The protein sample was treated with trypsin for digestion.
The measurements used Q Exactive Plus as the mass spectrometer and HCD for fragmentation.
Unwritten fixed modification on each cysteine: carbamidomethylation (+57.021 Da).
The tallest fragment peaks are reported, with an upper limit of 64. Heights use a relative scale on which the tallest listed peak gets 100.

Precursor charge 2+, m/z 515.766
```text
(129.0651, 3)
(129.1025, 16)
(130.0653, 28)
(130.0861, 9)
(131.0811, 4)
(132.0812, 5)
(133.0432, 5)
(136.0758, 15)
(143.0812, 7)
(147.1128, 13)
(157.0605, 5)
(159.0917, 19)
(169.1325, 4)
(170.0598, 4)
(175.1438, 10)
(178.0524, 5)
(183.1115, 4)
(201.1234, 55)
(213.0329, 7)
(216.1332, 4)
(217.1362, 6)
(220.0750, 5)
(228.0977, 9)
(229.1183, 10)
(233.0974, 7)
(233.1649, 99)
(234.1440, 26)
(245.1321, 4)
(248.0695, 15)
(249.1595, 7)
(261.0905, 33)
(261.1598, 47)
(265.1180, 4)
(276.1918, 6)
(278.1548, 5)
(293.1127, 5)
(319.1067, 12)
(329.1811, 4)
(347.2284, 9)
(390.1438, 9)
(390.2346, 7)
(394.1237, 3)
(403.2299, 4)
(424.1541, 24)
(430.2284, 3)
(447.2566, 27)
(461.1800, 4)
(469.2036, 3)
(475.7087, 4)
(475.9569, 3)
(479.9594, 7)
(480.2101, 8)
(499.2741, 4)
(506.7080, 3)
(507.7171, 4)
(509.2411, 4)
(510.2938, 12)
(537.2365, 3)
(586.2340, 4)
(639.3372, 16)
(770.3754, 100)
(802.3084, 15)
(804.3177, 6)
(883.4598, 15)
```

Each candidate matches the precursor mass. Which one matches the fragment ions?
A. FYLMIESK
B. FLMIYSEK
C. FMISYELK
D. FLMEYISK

D

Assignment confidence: 99%
Explained peaks:
129.10 y1-H2O
130.09 y1-NH3
136.08 imm. Y
147.11 y1
183.11 internal-IS-H2O
201.12 internal-IS
216.13 y2-H2O
217.14 internal-LM-CO
233.10 internal-ME-CO
233.16 a2
234.14 y2
245.13 internal-LM
261.09 internal-ME
261.16 b2
265.12 internal-EY-CO
293.11 internal-EY
347.23 y3
424.15 internal-MEY
510.29 y4
537.24 internal-LMEY
639.34 y5
770.38 y6
883.46 y7